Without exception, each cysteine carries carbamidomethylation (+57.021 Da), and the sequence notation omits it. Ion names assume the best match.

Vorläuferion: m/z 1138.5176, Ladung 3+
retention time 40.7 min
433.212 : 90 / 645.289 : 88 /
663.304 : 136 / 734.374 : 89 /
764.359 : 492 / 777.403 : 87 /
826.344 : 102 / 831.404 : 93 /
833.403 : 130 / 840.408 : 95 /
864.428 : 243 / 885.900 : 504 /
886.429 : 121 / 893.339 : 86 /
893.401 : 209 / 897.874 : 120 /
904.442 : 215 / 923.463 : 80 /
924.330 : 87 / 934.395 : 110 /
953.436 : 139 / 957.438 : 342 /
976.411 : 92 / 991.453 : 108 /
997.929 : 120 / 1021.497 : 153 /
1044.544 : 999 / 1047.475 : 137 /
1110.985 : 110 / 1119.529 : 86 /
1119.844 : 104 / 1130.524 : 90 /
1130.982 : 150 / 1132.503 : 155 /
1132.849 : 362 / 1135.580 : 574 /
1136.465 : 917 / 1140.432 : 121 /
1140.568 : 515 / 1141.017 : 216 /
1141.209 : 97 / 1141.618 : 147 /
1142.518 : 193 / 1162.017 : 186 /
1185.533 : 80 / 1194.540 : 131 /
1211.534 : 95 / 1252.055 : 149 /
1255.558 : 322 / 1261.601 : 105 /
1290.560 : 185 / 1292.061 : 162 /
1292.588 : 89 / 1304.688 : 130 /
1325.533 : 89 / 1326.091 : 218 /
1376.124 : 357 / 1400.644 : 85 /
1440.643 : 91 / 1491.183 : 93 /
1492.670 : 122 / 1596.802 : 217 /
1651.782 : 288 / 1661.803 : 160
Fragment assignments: 764.359 y7 | 1132.849 precursor-NH3^3+ | 1376.124 y26^2+ | 1255.558 y23^2+ | 904.442 b9 | 893.401 y8 | 1132.503 precursor-H2O^3+ | 1252.055 b24-H2O^2+ | 1047.475 y19^2+ | 663.304 b6 | 833.403 b8 | 886.429 b9-H2O | 997.929 y18^2+ | 1211.534 b23^2+ | 1491.183 y28^2+ | 1440.643 y27^2+ | 433.212 b4 | 645.289 b6-H2O
Interpretation: TTMVTEVAAGEETVKDDNNNSNTVEGSDCVVK
Assignment confidence: probable
Other candidates: none
PTMs: only the fixed ones | Elemental formula: C136H225N39O59S2 | Intensity explained: 27% | Cleavages seen: 10 of 31 | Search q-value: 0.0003 | Measured neutral mass: 3412.531 Da

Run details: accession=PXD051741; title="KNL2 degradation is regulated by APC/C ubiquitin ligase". The biological material was derived from Arabidopsis thaliana. Digestion of the proteins employed trypsin. Recorded on maXis.